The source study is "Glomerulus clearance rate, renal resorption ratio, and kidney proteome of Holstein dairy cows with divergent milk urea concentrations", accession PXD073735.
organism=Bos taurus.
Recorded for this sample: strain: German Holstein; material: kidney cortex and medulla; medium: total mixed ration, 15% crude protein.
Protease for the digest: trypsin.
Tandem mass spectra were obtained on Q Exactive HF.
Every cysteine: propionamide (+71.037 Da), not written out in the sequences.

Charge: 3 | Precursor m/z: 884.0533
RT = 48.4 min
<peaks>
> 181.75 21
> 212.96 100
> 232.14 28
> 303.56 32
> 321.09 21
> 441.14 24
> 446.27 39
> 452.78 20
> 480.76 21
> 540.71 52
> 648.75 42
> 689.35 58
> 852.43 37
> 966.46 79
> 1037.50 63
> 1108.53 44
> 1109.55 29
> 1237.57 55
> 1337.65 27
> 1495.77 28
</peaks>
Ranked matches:
1. QM(ox)REM(ox)EENFSVEAANYQDTIGR, 0.90
PTMs: oxidation on M2 and oxidation on M5
Molecular formula: C108H168N32O42S2
Bond coverage: 9 of 21
Organism: Bos taurus
Precursor neutral mass: 2649.138 Da
Stretches of unproven order: Q1-N8, F9-V11, Q17-D18, T19-I20, G21-R22
Peak assignments:
y2 +GR: 232.14
y4 +TI: 446.27
y6 +QD: 689.35
y7 +Y: 852.43
y8 +N: 966.46
y9 +A: 1037.50
y10 +A: 1108.53
y11 +E: 1237.57
b8++: 540.71
b10-H2O++: 648.75